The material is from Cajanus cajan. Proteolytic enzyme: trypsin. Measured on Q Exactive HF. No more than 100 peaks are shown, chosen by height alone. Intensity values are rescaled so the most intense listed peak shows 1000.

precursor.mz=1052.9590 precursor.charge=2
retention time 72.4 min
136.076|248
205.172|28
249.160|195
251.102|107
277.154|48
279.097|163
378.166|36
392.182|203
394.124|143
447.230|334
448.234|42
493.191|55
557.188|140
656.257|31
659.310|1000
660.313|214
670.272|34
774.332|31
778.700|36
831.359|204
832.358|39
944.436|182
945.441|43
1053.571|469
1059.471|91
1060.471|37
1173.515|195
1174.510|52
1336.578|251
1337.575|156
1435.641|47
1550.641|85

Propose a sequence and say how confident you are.
IYDYDVYNDLGDPDSNAR 0.99

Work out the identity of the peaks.
136.076	immonium Y
249.160	a2
251.102	internal YD-CO
277.154	b2
279.097	internal YD
378.166	internal YDV
392.182	b3
394.124	internal DYD
447.230	y4
448.234	y4 iso1
493.191	internal DYDV
557.188	internal YDYD
659.310	y6
660.313	y6 iso1
670.272	b5
774.332	y7
831.359	y8
832.358	y8 iso1
944.436	y9
945.441	y9 iso1
1059.471	y10
1060.471	y10 iso1
1173.515	y11
1174.510	y11 iso1
1336.578	y12
1337.575	y12 iso1
1435.641	y13

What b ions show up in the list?
b2, b3 and b5.

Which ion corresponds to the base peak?
m/z 659.310 represents y6, namely the last 6 residues (PDSNAR), charge 1+.

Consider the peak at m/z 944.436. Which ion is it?
Peak m/z 944.436 -> y9: the last 9 residues (LGDPDSNAR), charge 1+.